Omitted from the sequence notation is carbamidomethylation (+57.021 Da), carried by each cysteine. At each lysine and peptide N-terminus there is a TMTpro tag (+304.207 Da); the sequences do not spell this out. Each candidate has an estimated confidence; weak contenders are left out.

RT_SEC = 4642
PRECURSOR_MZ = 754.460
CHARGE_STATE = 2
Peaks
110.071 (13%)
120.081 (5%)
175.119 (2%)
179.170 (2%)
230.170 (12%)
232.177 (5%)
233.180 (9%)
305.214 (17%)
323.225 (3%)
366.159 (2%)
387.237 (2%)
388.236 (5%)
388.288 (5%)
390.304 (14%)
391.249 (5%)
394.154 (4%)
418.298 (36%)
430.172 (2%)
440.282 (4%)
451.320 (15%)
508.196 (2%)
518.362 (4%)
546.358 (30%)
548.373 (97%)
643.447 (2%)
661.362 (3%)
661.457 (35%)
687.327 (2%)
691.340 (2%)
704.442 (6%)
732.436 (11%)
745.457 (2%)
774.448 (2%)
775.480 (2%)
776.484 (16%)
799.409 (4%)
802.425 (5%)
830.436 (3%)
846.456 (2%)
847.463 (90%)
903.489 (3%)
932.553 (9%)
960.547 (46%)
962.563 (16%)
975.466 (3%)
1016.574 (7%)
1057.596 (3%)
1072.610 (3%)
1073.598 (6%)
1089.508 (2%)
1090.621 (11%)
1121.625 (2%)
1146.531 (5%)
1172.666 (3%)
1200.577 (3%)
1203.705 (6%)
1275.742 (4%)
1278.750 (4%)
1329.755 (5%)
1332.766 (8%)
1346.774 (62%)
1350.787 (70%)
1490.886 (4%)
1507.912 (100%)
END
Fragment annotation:
451.320,y1+
548.373,y2+
661.457,y3+
776.484,y4+
962.563,y5+
1090.621,y6+
418.298,b1+
546.358,b2+
732.436,b3+
847.463,b4+
960.547,b5+
1057.596,b6+
643.447,y3-H2O+
1072.610,y6-H2O+
1073.598,y6-NH3+
830.436,b4-NH3+
390.304,a1+
518.362,a2+
704.442,a3+
932.553,a5+
745.457,prec-H2O++
1507.912,prec+
430.172,int. QWD
305.214,whole tag
Ranked matches:
1) LQWDLPK (99%)
Modifications: only the fixed ones | Formula: C59[13C]14H116N12[15N]4O17 | Theoretical neutral mass: 1506.9055 Da | Intensity explained: 66% | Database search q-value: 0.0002 | From protein: Palmitoyl thioesterase CPT1C (Cpt1c, F1LN46) | Organism: Rattus norvegicus | Stretches of unproven order: none

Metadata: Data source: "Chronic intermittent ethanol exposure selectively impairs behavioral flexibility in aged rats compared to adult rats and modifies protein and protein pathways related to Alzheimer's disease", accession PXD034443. The specimen is from Rattus norvegicus. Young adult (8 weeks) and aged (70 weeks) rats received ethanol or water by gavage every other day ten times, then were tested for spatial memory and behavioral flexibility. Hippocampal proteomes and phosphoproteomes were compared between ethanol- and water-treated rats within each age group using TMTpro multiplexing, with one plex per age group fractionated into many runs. Recorded for this sample: material: hippocampus; time: aged (70 weeks old at start); tmt mix: ethanol gavage and water gavage rats; fraction: 14. Enzyme used for proteolysis: trypsin. Tandem mass spectra were obtained on Q Exactive HF.